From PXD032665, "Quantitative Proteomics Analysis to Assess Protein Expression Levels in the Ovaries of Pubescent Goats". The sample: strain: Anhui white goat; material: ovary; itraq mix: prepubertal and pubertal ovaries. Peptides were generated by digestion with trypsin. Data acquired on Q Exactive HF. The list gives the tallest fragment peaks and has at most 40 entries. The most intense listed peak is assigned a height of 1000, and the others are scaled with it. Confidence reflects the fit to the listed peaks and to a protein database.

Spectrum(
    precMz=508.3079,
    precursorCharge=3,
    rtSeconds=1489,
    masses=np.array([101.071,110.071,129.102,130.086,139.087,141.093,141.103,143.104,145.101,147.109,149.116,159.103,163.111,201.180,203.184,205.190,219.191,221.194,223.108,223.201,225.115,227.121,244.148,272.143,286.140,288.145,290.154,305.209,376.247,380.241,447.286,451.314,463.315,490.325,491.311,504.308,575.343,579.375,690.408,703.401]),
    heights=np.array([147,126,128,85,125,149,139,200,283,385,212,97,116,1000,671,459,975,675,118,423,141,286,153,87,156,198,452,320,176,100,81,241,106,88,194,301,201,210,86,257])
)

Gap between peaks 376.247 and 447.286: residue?
With a residue mass of 71.037, alanine (A) matches the gap of 71.039.

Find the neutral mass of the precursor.
Take the m/z, subtract 1.00728, multiply what remains by 3, and you get 1521.902 Da.

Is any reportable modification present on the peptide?
Yes, namely an iTRAQ 8-plex tag on the N-terminus and an iTRAQ 8-plex tag on K10.

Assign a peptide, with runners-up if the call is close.
  (+304.21)-AAGAQIQGAK(+304.21) (very high)

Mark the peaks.
504.308 (b3), 703.401 (b5), 451.314 (y1), 579.375 (y3), 575.343 (b4), 376.247 (b1), 101.071 (imm Q), 690.408 (y4-NH3), 447.286 (b2)

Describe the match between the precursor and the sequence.
-4.6 ppm, based on a calculated m/z of 508.3102.